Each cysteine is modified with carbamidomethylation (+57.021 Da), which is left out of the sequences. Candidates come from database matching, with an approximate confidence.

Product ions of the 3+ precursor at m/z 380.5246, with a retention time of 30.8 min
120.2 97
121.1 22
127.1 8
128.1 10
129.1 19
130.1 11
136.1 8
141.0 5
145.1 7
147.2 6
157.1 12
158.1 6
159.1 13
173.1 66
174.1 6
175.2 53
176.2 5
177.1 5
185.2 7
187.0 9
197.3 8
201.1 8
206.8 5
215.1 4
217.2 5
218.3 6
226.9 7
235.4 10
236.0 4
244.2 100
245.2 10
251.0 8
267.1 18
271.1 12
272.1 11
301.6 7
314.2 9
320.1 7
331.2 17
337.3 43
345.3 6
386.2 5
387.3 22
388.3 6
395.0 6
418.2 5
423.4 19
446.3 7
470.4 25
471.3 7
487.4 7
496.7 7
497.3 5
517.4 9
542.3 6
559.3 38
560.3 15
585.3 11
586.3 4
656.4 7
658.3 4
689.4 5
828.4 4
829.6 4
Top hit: FFGDADGVRR
ID confidence: 0.99
Theoretical neutral mass: 1138.5520 Da | Precursor mass error: +0.0 ppm | Matched intensity: 45% | Species: Mycolicibacterium smegmatis | Neutral mass: 1138.552 Da | Residues the ladder does not order: G7-V8
Peak annotations: 120.2 -> imm(F) | 157.1 -> y1-H2O | 175.2 -> y1 | 244.2 -> y4++ | 267.1 -> a2 | 301.6 -> y5++ | 314.2 -> y2-NH3 | 331.2 -> y2 | 337.3 -> y6++ | 395.0 -> y7++ | 423.4 -> y8++ | 487.4 -> y4 | 496.7 -> y9++ | 585.3 -> y5-NH3 | 586.3 -> y5-NH3 isotope

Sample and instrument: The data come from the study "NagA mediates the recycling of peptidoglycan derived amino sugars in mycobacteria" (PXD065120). The sample analysed here came from Mycolicibacterium smegmatis. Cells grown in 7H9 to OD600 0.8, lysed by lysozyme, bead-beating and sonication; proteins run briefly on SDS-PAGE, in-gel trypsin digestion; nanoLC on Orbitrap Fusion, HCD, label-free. Conditions of this sample: material: whole cells; medium: Middlebrook 7H9; time: mid-exponential phase (OD600 0.8); genotype: nagA deletion mutant. Protein cleavage by trypsin. Instrument used: Orbitrap Fusion. Fragment tolerance: 0.5 m/z.